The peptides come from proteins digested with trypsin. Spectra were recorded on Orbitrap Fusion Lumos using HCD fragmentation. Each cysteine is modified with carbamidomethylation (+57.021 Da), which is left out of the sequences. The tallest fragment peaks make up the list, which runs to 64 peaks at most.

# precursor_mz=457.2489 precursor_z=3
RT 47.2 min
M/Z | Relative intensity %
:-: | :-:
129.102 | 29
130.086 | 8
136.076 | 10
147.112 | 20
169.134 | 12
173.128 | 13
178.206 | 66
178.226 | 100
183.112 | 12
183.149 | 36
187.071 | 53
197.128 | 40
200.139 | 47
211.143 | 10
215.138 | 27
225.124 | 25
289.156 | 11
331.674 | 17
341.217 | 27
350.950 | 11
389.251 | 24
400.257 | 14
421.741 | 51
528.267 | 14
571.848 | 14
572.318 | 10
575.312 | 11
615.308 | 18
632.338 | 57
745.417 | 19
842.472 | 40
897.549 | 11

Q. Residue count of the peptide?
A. It contains 11 residues.

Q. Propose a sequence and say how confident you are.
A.
1) ELGEVPINEK[GG]K - 99%

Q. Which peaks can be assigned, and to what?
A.
  147.112 y1+
  389.251 y2+
  632.338 y4+
  745.417 y5+
  842.472 y6+
  421.741 y6++
  528.267 b5+
  129.102 y1-H2O+
  130.086 y1-NH3+
  615.308 y4-NH3+
  225.124 b2-H2O+
  215.138 a2+

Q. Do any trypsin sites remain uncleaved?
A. Count: 0.

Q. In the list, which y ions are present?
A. y1, y2, y4, y5 and y6.